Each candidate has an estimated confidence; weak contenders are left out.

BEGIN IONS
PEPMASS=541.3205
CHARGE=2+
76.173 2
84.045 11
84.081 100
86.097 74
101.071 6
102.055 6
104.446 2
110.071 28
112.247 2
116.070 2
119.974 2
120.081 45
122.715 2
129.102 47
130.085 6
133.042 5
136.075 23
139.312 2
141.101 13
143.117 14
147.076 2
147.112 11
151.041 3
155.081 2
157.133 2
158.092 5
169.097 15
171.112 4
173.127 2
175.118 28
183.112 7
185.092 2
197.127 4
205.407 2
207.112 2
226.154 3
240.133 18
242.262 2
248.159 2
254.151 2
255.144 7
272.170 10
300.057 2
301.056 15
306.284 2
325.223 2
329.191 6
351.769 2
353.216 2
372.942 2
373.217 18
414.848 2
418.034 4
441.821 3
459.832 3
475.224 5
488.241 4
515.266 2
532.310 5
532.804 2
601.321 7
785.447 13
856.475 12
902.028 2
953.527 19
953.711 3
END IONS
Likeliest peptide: KPAALIDTPR
Assignment confidence: confident
Elemental formula: C48H84N14O14
Mass error: -2.5 ppm
Intensity explained: 49%
Bonds covered: 8 of 9
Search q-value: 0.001
Neutral mass: 1080.626 Da
Peak labels: 175.12 [y1], 272.17 [y2], 373.22 [y3], 488.24 [y4], 601.32 [y5], 785.45 [y7], 856.48 [y8], 953.53 [y9], 226.15 [b2], 158.09 [y1-NH3], 255.14 [y2-NH3], 532.31 [precursor-H2O++], 532.80 [precursor-NH3++], 240.13 [PAA internal], 353.22 [PAAL internal], 84.08 [immonium K-NH3], 86.10 [immonium L/I]

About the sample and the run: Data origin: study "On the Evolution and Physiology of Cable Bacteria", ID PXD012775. The sample was taken from Candidatus Electronema. Metaproteomics of freshwater sediment enriched in the cable bacterium Candidatus Electronema sp. GS, used to support genome-based models of sulfide oxidation, carbon fixation and long-distance electron transport. Lysate aliquots were solubilized in water or 20–100% formic acid to depolymerize resistant proteins before label-free proteomics. Experimental condition: material: freshwater sediment enrichment lysate. Protease: trypsin. MS instrument: Q Exactive. Note that fragments of known charge are reported as if singly charged.